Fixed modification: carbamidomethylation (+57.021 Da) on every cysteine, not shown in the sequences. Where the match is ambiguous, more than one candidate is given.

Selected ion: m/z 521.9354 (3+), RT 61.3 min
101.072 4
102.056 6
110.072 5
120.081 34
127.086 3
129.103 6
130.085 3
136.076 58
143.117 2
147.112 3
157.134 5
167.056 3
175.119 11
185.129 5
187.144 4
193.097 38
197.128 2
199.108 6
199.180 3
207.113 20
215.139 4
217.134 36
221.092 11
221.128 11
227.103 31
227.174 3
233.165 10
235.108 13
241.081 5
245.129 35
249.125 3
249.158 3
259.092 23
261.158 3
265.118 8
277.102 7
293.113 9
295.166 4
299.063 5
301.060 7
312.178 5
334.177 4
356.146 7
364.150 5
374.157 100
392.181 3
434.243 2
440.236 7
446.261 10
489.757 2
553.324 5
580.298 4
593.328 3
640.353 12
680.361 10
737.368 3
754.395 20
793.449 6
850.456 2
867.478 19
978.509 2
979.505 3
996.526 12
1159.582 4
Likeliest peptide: GYIAYELNSLQHR
ID confidence: 99%
Mods: none | Chemical formula: C70H106N20O21 | Theoretical neutral mass: 1562.7841 Da | Intensity explained: 35% | Cleavages seen: 11 of 12 | Protein match: Acetyl-CoA carboxylase 2 (ACACB, O00763) | Location: 1300-1312 | Neutral mass: 1562.784 Da | Residues whose order the peaks leave open: G1-Y2
Peaks accounted for:
175.119  y1+
312.178  y2+
440.236  y3+
553.324  y4+
640.353  y5+
754.395  y6+
867.478  y7+
434.243  y7++
996.526  y8+
1159.582  y9+
580.298  y9++
221.092  b2+
334.177  b3+
737.368  y6-NH3+
850.456  y7-NH3+
978.509  y8-H2O+
979.505  y8-NH3+
489.757  y8-H2O++
193.097  a2+
364.150  internal AYE
101.072  immonium Q
102.056  immonium E
110.072  immonium H
136.076  immonium Y

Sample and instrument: The origin of the sample is Homo sapiens. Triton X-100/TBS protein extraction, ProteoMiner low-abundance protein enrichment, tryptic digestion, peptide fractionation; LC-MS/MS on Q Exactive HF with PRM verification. Sample conditions: material: liver tissue; method: LC-MS/MS, Q Exactive HF. enzyme=trypsin. The peptide ions were fragmented by HCD.